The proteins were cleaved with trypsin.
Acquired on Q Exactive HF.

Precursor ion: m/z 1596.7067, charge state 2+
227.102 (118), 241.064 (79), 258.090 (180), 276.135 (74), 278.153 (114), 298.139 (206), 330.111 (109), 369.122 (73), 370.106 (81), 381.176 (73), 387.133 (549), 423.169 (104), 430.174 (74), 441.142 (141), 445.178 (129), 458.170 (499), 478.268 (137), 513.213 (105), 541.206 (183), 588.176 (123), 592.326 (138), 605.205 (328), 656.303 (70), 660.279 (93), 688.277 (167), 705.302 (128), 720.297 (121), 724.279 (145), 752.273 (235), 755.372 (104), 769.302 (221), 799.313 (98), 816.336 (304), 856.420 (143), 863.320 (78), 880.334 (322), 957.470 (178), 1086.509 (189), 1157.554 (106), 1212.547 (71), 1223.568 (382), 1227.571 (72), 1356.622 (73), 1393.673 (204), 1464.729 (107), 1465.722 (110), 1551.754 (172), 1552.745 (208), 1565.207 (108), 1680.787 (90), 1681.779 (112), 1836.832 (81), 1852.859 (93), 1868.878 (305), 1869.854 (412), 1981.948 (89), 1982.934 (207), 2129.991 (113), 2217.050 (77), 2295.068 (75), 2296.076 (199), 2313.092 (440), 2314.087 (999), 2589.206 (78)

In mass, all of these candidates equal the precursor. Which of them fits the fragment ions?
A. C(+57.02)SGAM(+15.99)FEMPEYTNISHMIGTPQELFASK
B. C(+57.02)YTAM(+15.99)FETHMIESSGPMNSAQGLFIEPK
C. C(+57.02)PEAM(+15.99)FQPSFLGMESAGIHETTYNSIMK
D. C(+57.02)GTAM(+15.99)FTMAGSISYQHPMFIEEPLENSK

Best fit: C
How many b and y ions does each candidate match? 0 for A, 0 for B, 19 for C and 0 for D.

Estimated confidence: 0.85
Alternatives: C(+57.02)PESMFQPSFLGMESAGIHETTYNSIMK (confidence 0.10)
Matched peaks for the leading candidate: 227.102 int(PE), 258.090 b2, 276.135 int(FQ), 278.153 y2, 298.139 int(PEA), 369.122 b3-H2O, 387.133 b3, 423.169 int(M(+15.99)FQ), 430.174 a4, 458.170 b4, 478.268 y4, 541.206 b5-CH4SO, 605.205 b5, 688.277 b6-CH4SO, 720.297 int(PEAM(+15.99)FQ), 724.279 a6, 752.273 b6, 755.372 y6, 816.336 b7-CH4SO, 856.420 y7, 880.334 b7, 957.470 y8, 1086.509 y9, 1212.547 y22-NH3²⁺, 1223.568 y10, 1393.673 y12, 1464.729 y13, 1465.722 y13 isotope, 1551.754 y14, 1552.745 y14 isotope, 1680.787 y15, 1681.779 y15 isotope, 1981.948 y18, 1982.934 y18 isotope, 2295.068 y21-H2O, 2296.076 y21-NH3, 2313.092 y21, 2314.087 y21 isotope